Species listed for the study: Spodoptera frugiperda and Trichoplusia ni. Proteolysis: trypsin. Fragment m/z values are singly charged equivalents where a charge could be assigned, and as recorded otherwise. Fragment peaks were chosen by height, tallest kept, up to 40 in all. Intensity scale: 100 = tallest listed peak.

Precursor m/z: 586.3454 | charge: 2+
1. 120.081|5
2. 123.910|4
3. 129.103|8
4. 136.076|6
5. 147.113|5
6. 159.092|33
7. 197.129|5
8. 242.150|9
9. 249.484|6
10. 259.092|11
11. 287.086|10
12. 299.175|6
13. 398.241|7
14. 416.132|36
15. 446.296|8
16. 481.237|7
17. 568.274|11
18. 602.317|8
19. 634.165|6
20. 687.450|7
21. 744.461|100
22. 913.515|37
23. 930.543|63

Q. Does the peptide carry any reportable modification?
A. No, there is none to report.

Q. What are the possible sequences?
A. GALWGLQVLSK [high, 99%]

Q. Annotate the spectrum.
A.
129.103	y1-H2O
147.113	y1
159.092	Imm-W
242.150	b3
398.241	int. GLQV
446.296	y4
744.461	y7
913.515	y8-NH3
930.543	y8

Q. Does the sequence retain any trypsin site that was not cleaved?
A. Zero.